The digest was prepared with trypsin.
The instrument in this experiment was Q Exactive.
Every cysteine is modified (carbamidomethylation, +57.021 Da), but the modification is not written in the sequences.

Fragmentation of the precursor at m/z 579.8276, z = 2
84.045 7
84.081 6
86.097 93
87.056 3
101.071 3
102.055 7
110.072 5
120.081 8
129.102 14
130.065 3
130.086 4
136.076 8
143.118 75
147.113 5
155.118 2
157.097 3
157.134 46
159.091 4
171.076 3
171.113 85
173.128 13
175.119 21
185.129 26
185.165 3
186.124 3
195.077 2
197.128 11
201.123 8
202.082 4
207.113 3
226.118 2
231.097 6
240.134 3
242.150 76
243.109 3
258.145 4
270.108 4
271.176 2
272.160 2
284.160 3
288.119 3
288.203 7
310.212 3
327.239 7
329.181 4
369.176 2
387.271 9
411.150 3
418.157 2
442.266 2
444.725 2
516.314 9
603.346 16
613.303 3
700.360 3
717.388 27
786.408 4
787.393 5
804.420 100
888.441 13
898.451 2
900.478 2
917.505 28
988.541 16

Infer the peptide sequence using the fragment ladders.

Charge 2+ and m/z 579.8276 put the neutral mass of the precursor at 1157.641 Da.

Start at 19.018 (water plus a proton) and follow the y series from the C-terminus:
y1 175.119: +156.101 = R
y2 288.203: +113.084 = L/I
y3 387.271: +99.068 = V
y4 516.314: +129.043 = E
y5 603.346: +87.032 = S
y6 717.388: +114.042 = N
y7 804.420: +87.032 = S
y8 917.505: +113.085 = L/I
y9 988.541: +71.036 = A
The whole peptide (MH+) lies 170.11 above the last y ion, matching maybe A + V, or G + L/I; order not shown

Beginning at a proton (1.007), read the b ions from the N-terminus:
b2 171.113: +170.106 = maybe A + V, or G + L/I; order not shown
b3 242.150: +71.037 = A
b5 442.266: +200.116 = maybe L/I + S, or T + V; order not shown

Combined: (170.106 Da)ALSNSEVLR. These steps give only the mass of each gap. Read L as L or I.

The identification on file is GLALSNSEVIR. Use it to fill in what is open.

170.106 Da is GL, whose residues add up to 170.106.
The peptide's calculated mass is 1157.640 Da.

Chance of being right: 99%
Peak identities: 84.045 is immonium E-H2O, 86.097 is immonium L/I, 87.056 is immonium N, 102.055 is immonium E, 143.118 is a2, 157.134 is int LA-CO, 171.113 is b2, 173.128 is int LS-CO, 175.119 is y1, 185.129 is int LA, 201.123 is int LS, 202.082 is int SN, 242.150 is b3, 271.176 is y2-NH3, 272.160 is int ALS, 288.203 is y2, 387.271 is y3, 418.157 is int SNSE, 442.266 is b5, 516.314 is y4, 603.346 is y5, 700.360 is y6-NH3, 717.388 is y6, 786.408 is y7-H2O, 787.393 is y7-NH3, 804.420 is y7, 900.478 is y8-NH3, 917.505 is y8, 988.541 is y9